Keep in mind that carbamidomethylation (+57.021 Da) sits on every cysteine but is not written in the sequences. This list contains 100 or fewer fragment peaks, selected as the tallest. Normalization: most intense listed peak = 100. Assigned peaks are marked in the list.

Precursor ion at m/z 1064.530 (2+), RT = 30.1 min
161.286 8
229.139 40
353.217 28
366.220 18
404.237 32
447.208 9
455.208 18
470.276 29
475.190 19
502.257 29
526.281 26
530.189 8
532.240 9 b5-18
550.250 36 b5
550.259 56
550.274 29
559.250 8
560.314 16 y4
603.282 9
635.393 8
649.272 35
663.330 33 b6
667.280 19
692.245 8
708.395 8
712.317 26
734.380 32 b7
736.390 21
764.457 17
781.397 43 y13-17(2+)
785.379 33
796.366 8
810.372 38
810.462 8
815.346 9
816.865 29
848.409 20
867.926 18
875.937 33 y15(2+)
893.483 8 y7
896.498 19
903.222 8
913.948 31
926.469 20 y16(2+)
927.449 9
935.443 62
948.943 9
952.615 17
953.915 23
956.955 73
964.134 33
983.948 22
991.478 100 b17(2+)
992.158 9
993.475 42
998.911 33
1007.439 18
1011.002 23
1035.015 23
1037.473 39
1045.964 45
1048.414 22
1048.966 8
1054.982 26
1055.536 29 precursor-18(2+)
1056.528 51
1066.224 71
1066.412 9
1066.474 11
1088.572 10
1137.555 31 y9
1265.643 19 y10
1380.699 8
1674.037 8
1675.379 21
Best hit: LYTGDLAEKDELGYYHIK, probability 99%
Modified residues: none
Chemical formula: C98H146N22O31
Measured neutral mass: 2127.045 Da
Stretches of unproven order: L1-Y2, G4-D5, D10-E11, L12-Y14, Y15-I17

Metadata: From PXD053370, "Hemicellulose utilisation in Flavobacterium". The material is from Flavobacterium sp. F52. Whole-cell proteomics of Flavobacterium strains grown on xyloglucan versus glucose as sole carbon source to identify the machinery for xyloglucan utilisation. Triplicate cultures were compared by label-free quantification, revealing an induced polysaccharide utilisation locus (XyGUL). Recorded for this sample: strain: DSM2064 (UW101); material: whole cells; medium: minimal A medium with xyloglucan. The enzyme used for digestion was trypsin. MS used: Orbitrap Fusion.